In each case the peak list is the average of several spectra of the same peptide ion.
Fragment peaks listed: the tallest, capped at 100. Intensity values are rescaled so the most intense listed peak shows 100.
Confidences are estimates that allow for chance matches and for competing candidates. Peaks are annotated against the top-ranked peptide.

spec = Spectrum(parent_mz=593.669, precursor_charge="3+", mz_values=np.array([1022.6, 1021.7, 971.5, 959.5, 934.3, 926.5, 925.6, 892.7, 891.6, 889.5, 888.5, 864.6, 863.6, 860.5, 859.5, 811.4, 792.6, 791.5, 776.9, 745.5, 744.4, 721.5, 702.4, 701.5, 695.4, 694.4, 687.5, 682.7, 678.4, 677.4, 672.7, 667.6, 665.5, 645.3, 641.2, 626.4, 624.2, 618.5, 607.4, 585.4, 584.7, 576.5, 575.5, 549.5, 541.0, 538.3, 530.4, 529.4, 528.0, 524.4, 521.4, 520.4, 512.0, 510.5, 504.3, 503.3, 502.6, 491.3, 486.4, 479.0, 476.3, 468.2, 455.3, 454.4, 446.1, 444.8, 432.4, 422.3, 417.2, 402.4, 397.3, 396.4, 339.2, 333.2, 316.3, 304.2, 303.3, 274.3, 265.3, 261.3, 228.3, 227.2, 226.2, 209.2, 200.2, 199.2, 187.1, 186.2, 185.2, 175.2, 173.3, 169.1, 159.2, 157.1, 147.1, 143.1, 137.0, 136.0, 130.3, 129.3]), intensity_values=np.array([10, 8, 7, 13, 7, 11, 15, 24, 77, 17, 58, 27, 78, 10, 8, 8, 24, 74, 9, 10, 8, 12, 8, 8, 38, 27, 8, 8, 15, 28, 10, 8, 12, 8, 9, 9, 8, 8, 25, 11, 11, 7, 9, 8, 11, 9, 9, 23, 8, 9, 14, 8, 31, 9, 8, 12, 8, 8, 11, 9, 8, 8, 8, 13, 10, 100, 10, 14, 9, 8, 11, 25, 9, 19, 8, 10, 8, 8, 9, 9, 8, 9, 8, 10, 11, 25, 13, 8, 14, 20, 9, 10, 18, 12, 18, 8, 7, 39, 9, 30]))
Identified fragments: 136.0 is imm(Y) | 175.2 is y1+ | 209.2 is b2-H2O+ | 227.2 is b2+ | 444.8 is y8++ | 454.4 is b4+ | 510.5 is y4+ | 607.4 is y5+ | 667.6 is a7+ | 694.4 is y6+ | 695.4 is b7+ | 721.5 is b15++ | 791.5 is y7+ | 888.5 is y8+ | 889.5 is y8+ isotope | 891.6 is b9+ | 892.7 is b9+ isotope
Top candidate: IIARPGSPVPPSPTAYR [secure, 99%]
Calculated monoisotopic mass: 1777.9839 Da | Share of listed intensity explained: 35% | Cleavages seen: 10 of 16 | Residues whose order the peaks leave open: A3-R4, P5-S7, P8-V9, T14-A15

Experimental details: Organism: Zea mays. The fragmentation method was HCD. Fragment m/z values are accurate only to about 0.5.